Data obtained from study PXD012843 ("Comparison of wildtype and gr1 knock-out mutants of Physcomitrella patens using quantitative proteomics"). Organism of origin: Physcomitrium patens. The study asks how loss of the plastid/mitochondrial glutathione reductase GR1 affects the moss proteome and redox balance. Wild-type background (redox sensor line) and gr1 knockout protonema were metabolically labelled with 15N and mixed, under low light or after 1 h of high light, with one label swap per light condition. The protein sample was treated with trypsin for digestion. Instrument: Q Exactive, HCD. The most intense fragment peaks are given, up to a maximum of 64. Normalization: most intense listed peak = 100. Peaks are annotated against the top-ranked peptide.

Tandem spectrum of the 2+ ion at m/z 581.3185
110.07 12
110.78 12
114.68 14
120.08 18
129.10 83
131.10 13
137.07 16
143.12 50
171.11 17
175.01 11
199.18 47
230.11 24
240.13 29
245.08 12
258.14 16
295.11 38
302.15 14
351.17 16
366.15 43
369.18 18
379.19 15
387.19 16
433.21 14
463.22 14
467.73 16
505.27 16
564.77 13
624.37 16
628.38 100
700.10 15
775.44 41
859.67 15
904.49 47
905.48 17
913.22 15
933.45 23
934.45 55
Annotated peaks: 628.38 y6, 775.44 y7 +F, 904.49 y8 +E, 258.14 b2 +EK, 387.19 b3 +E, 240.13 b2-H2O, 369.18 b3-H2O, 302.15 FPG internal, 120.08 imm(F)
Match: EKEFPGTVVR
Probability: 0.90
Modifications: none | Chemical formula: C52H84N14O16 | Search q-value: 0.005 | From protein: 23 kDa subunit of oxygen evolving system of photosystem II (LOC112288622, A0A2K1JUF3) | Position in protein: 123-132 | Species: Physcomitrium patens | Stretches of unproven order: E1-K2, P5-R10